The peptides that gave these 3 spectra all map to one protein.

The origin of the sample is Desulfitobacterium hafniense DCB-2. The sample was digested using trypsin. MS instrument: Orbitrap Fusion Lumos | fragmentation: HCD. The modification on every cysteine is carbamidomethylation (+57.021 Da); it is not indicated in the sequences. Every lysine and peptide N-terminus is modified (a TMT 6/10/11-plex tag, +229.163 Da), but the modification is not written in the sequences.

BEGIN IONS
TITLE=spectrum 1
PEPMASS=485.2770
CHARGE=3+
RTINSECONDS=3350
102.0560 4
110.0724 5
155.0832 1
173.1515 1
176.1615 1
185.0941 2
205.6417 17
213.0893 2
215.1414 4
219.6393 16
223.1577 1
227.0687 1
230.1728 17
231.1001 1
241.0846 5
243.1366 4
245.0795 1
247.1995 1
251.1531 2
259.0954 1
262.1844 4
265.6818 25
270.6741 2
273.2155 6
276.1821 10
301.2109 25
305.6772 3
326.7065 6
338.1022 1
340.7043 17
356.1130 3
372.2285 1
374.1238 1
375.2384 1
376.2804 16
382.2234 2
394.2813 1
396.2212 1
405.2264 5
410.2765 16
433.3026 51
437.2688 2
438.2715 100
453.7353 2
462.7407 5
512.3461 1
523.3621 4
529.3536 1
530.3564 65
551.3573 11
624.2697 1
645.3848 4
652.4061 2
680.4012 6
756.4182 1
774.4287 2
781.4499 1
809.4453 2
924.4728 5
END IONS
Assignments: b(2)+ at 438.2715 | y(3)+ at 530.3564 | y(2)+ at 433.3026 | b(1)+ at 301.2109 | y(3)++ at 265.6818 | tag ion at 230.1728 | b(4)++ at 340.7043 | a(2)+ at 410.2765 | b(2)++ at 219.6393 | y(1)+ at 376.2804 | b(3)+ at 551.3573 | b(3)++ at 276.1821 | a(1)+ at 273.2155 | b(4)+ at 680.4012 | b(5)++ at 405.2264 | immonium H at 110.0724 | b(6)+ at 924.4728 | int. EE-H2O at 241.0846 | b(6)++ at 462.7407 | int. LE at 243.1366 | y(4)+ at 645.3848 | a(3)+ at 523.3621 | immonium E at 102.0560 | int. LE-CO at 215.1414 | int. EED-H2O at 356.1130 | y(5)+ at 774.4287 | b(5)+ at 809.4453 | int. DP-CO at 185.0941 | int. HL at 251.1531 | int. DP at 213.0893 | b(6)-H2O++ at 453.7353 | a(4)+ at 652.4061 | int. EE at 259.0954 | int. HL-CO at 223.1577 | int. PG at 155.0832 | b(5)-H2O++ at 396.2212 | int. ED at 245.0795 | y(5)-H2O+ at 756.4182 | int. EE-CO at 231.1001 | int. ED-H2O at 227.0687 | int. EED at 374.1238 | a(5)+ at 781.4499 | y(3)-H2O+ at 512.3461
Putative IDs:
1. AHLEEDPGK 99%

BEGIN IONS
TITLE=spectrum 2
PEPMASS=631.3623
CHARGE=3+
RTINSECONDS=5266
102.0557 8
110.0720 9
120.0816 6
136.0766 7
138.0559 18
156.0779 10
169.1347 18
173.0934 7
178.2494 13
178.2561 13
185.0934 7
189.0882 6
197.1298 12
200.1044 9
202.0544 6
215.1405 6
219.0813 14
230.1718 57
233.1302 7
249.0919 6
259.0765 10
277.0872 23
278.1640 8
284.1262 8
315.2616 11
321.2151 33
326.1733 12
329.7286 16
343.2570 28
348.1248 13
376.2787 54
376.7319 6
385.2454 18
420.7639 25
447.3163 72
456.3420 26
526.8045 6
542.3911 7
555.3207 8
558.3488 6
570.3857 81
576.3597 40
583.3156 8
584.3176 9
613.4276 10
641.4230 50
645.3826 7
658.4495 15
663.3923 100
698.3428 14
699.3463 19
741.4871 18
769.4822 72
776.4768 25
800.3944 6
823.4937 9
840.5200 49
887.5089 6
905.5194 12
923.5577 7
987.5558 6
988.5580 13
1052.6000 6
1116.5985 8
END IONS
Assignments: y(4)+ at 663.3923 | b(3)+ at 570.3857 | y(2)+ at 447.3163 | b(5)+ at 769.4822 | tag ion at 230.1718 | y(1)+ at 376.2787 | b(4)+ at 641.4230 | b(6)+ at 840.5200 | y(3)+ at 576.3597 | b(1)+ at 343.2570 | b(2)+ at 456.3420 | y(5)+ at 776.4768 | int. M(+15.99)E at 277.0872 | a(5)+ at 741.4871 | int. AM(+15.99) at 219.0813 | y(7)-CH4SO+ at 988.5580 | int. AM(+15.99)E at 348.1248 | y(6)+ at 905.5194 | a(1)+ at 315.2616 | a(4)+ at 613.4276 | int. M(+15.99)E-H2O at 259.0765 | b(6)-NH3+ at 823.4937 | int. AQ at 200.1044 | b(8)+ at 1116.5985 | immonium E at 102.0557 | b(7)-CH4SO+ at 923.5577 | y(4)-H2O+ at 645.3826 | a(3)+ at 542.3911 | y(6)-H2O+ at 887.5089 | y(3)-H2O+ at 558.3488 | b(7)+ at 987.5558 | b(8)-CH4SO+ at 1052.6000 | int. M(+15.99)E-CO at 249.0919
Putative IDs:
1. LLNAQAM(+15.99)ELSEAK 99%

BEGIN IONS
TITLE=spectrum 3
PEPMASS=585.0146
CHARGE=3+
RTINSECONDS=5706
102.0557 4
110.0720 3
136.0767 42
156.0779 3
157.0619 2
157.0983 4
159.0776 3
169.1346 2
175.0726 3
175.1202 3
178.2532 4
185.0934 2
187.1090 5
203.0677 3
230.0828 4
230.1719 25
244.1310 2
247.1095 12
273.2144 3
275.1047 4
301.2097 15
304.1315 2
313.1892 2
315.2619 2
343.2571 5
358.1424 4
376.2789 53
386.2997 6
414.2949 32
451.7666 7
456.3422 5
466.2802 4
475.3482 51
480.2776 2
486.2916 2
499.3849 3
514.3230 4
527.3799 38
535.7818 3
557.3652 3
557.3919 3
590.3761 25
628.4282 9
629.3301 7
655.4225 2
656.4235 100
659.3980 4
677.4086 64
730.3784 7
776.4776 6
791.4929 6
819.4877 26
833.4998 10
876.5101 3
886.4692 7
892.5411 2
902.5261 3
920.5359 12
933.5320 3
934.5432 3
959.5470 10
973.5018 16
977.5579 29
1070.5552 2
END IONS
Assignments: b(4)+ at 656.4235 | y(4)+ at 677.4086 | y(1)+ at 376.2789 | y(2)+ at 475.3482 | immonium Y at 136.0767 | b(3)+ at 527.3799 | b(2)+ at 414.2949 | b(7)+ at 977.5579 | b(5)+ at 819.4877 | tag ion at 230.1719 | y(3)+ at 590.3761 | b(1)+ at 301.2097 | b(6)+ at 920.5359 | y(6)+ at 833.4998 | b(7)-H2O+ at 959.5470 | a(4)+ at 628.4282 | a(5)+ at 791.4929 | a(2)+ at 386.2997 | y(5)+ at 776.4776 | int. VS at 187.1090 | immonium E at 102.0557 | int. GV at 157.0983 | y(4)-H2O+ at 659.3980 | a(1)+ at 273.2144 | int. SD at 203.0677 | int. TG at 159.0776 | a(3)+ at 499.3849 | y(7)+ at 934.5432 | b(6)-H2O+ at 902.5261 | int. SD-CO at 175.0726 | int. GVS at 244.1310 | a(6)+ at 892.5411
Putative IDs:
1. AILEYTGVSDVK 99%

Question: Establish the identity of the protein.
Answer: Aspartyl/glutamyl-tRNA(Asn/Gln) amidotransferase subunit B (gatB, B8FXM2).

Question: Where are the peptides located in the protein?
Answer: AHLEEDPGK (122-130), AILEYTGVSDVK (179-190), LLNAQAMELSEAK (357-369).

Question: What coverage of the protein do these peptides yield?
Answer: Covered: 34 of 481 residues = 7%.